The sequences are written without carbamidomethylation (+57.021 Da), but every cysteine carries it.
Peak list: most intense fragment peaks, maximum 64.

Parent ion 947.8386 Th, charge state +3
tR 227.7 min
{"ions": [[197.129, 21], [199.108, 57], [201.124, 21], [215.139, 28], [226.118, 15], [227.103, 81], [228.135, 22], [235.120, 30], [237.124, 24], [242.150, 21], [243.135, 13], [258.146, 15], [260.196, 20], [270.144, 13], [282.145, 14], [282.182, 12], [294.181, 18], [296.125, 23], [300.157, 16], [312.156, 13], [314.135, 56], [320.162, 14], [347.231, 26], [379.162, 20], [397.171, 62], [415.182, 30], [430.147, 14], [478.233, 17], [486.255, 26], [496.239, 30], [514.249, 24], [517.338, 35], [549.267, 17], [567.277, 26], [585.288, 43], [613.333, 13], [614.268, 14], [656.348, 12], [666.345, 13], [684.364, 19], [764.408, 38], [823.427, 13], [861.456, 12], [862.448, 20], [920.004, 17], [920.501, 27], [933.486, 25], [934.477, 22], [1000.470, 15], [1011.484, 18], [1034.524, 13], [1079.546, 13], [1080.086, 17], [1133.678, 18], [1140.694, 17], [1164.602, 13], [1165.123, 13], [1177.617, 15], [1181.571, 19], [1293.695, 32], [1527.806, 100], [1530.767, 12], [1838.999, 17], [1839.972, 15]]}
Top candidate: PESTVAVAFTPTIPHCSMATLIGLSIK, probability 0.99
Modified residues: only the fixed ones
Chemical formula: C127H209N31O38S2
Precursor error: +4.3 ppm
Share of listed intensity explained: 66%
Cleavages seen: 13 of 26
From protein: Cytosolic iron-sulfur assembly component 2B (CIAO2B, Q9Y3D0)
Residues: 78-104
Measured neutral mass: 2840.494 Da
Labelled peaks: y14 (1527.806), b2 (227.103), b4-H2O (397.171), a2 (199.108), b3 (314.135), b6 (585.288), y14++ (764.408), y5 (517.338), y12 (1293.695), internal PH (235.120), b4 (415.182), b5-H2O (496.239), internal TI (215.139), y17++ iso1 (920.501), y3 (347.231), a5 (486.255), b6-H2O (567.277), b5 (514.249), b3-H2O (296.125), internal TV (201.124), internal TI-H2O (197.129), internal AVA (242.150), y2 (260.196), b7 (684.364), y11 (1133.678), y17++ (920.004), y17 (1838.999), internal TPT (300.157), internal GLS (258.146), internal TPT-H2O (282.145), internal AFT (320.162), b7-H2O (666.345)

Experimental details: In terms of species, the sample is from Homo sapiens. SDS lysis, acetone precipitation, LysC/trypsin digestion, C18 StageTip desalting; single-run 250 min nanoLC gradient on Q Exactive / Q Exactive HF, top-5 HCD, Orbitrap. Sample conditions: material: cell line; strain: OVCAR5. The technique used to fragment the peptides was HCD.